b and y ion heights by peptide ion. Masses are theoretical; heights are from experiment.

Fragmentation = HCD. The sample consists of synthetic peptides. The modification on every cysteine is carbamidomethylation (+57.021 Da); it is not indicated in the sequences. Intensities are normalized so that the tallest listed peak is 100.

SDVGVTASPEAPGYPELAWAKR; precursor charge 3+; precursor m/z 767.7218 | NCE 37
(175.1190; 16) [y1]
(203.0663; 19) [b2]
(302.1347; 11) [b3]
(303.2139; 3) [y2]
(359.1561; 33) [b4]
(374.2510; 6) [y3]
(458.2245; 10) [b5]
(485.7771; 12) [y8^2+]
(560.3303; 8) [y4]
(567.3087; 3) [y9^2+]
(630.3093; 3) [b7]
(631.3674; 12) [y5]
(644.3458; 23) [y11^2+]
(679.8644; 5) [y12^2+]
(744.4515; 18) [y6]
(792.9121; 3) [y14^2+]
(873.4941; 7) [y7]
(970.5469; 84) [y8]
(1133.6102; 8) [y9]
(1190.6317; 13) [y10]
(1287.6844; 100) [y11]
(1358.7216; 12) [y12]
(1487.7642; 5) [y13]
(1584.8169; 11) [y14]

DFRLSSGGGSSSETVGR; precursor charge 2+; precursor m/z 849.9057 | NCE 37
(175.1190; 27) [y1]
(232.1404; 12) [y2]
(263.1026; 10) [b2]
(331.2088; 3) [y3]
(419.2037; 9) [b3]
(432.2565; 15) [y4]
(561.2991; 3) [y5]
(648.3311; 4) [y6]
(735.3632; 3) [y7]
(792.3923; 100) [y16^2+]
(877.4163; 4) [b9]
(879.4166; 4) [y9]
(936.4381; 7) [y10]
(993.4596; 11) [y11]
(1051.4803; 3) [b11]
(1080.4916; 12) [y12]
(1138.5123; 3) [b12]
(1167.5237; 20) [y13]
(1267.5549; 4) [b13]
(1280.6077; 6) [y14]

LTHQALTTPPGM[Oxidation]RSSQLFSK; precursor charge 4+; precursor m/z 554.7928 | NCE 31
(147.1128; 6) [y1]
(215.1390; 3) [b2]
(234.1448; 8) [y2]
(276.1505; 3) [b5^2+]
(332.6925; 1) [b6^2+]
(352.1979; 3) [b3]
(381.2133; 5) [y3]
(383.2163; 3) [b7^2+]
(418.5484; 4) [y11^3+]
(433.7402; 2) [b8^2+]
(450.8993; 66) [y12^3+]
(480.2565; 7) [b4]
(484.5819; 2) [y13^3+]
(550.2819; 5) [y9^2+]
(551.2936; 23) [b5]
(555.9592; 2) [y15^3+]
(578.7926; 5) [y10^2+]
(627.3190; 70) [y11^2+]
(664.3777; 13) [b6]
(675.8453; 100) [y12^2+]
(709.3879; 2) [y6]
(726.3692; 13) [y13^2+]
(754.3879; 2) [b14^2+]
(765.4254; 7) [b7]
(776.8931; 8) [y14^2+]
(866.4730; 3) [b8]

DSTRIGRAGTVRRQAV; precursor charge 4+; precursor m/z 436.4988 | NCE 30
(118.0863; 45) [y1]
(203.0663; 29) [b2]
(390.8987; 21) [y11^3+]
(393.7145; 56) [b7^2+]
(415.2538; 19) [y7^2+]
(424.2373; 27) [b12^3+]
(428.5934; 85) [y12^3+]
(443.7645; 19) [y8^2+]
(460.2150; 12) [b4]
(473.2831; 12) [y4]
(476.2710; 54) [b13^3+]
(479.2831; 100) [y9^2+]
(508.2676; 21) [b10^2+]
(514.3096; 24) [y14^3+]

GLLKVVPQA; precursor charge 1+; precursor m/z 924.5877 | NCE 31
(171.1128; 3) [b2]
(284.1969; 16) [b3]
(315.1663; 19) [y3]
(412.2918; 15) [b4]
(414.2347; 10) [y4]
(511.3603; 73) [b5]
(610.4286; 100) [b6]
(641.3981; 4) [y6]

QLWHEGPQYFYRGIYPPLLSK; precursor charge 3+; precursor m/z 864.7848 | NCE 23
(147.1128; 21) [y1]
(234.1448; 37) [y2]
(242.1499; 29) [b2]
(347.2289; 19) [y3]
(428.2292; 20) [b3]
(565.2881; 20) [b4]
(654.4185; 22) [y6]
(694.3307; 37) [b5]
(751.3522; 16) [b6]
(803.3835; 26) [b12^2+]
(921.5011; 22) [y15^2+]
(950.0118; 100) [y16^2+]
(969.9680; 22) [b15^2+]
(1014.5331; 56) [y17^2+]
(1083.0625; 66) [y18^2+]
(1123.5627; 34) [b18^2+]
(1176.1022; 36) [y19^2+]
(1180.1047; 23) [b19^2+]
(1223.6207; 12) [b20^2+]